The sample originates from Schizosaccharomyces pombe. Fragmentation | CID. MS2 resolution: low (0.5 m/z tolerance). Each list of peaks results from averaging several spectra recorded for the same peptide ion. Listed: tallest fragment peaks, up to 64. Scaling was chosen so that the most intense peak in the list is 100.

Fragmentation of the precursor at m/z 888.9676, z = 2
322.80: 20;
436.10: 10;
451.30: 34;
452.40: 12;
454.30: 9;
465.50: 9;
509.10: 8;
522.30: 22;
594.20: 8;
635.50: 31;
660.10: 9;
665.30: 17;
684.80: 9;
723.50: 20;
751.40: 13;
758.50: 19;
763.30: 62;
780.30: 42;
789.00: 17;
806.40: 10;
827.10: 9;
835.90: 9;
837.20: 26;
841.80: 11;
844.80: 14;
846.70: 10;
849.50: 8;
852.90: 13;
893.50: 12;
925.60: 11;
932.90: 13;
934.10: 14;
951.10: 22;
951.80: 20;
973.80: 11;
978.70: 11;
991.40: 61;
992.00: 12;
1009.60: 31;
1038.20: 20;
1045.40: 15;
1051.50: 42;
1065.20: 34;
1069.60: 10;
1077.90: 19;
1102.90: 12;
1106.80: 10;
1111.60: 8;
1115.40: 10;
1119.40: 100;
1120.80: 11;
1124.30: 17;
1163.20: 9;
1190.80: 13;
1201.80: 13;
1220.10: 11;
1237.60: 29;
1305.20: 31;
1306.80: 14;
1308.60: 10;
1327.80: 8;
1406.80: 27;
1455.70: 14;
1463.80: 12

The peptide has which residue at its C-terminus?
R = arginine.

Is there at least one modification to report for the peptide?
No reportable modification.

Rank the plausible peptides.
LSLGTWQDIQLAEFR
Probability correct: 0.99
Close rivals: none

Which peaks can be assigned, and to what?
1119.40 [y9], 763.30 [y6], 991.40 [y8], 451.30 [y3], 635.50 [y5], 1237.60 [b11-H2O], 1406.80 [y11], 522.30 [y4], 789.00 [y13++], 1455.70 [b13], 452.40 [y3 iso1], 1463.80 [y12], 1308.60 [b12-H2O], 454.30 [b5-H2O]

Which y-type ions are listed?
y3, y4, y5, y6, y8, y9, y11, y12 and y13.

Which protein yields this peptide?
UPF0047 protein C4A8.02c (SPAC4A8.02c, O14155), residues 110 to 124.